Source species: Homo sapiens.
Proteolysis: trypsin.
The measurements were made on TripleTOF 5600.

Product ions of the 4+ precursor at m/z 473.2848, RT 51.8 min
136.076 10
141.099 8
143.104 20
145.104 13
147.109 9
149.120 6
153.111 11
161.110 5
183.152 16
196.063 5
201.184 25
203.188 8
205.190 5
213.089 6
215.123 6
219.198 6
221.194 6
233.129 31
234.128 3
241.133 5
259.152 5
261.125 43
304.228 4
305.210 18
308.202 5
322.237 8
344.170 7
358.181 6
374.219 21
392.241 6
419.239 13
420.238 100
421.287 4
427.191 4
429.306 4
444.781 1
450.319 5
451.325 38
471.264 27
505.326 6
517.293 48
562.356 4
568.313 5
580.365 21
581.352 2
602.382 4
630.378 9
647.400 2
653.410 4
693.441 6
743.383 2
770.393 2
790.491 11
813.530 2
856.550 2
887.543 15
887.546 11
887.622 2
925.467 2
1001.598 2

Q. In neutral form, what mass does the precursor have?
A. 1889.110 Da, from (m/z − 1.00728) × 4.

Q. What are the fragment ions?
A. 451.325 = y1 +K(+304.21), 580.365 = y2 +E, 693.441 = y3 +L, 790.491 = y4 +P, 887.546 = y5 +P, 420.238 = b1 +(+304.21)-D, 517.293 = b2 +P, 630.378 = b3 +I, 562.356 = y2-H2O, 392.241 = a1, 602.382 = a3, 568.313 = PYLPP internal, 136.076 = imm(Y), 305.210 = cleaved tag

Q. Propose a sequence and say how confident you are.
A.
1. (+304.21)-DPIPYLPPLEK(+304.21)	firm

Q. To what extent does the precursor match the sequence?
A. Theoretical m/z 473.2854; mass error -1.2 ppm.

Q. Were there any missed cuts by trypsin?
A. None present.

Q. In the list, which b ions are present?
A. b1, b2 and b3.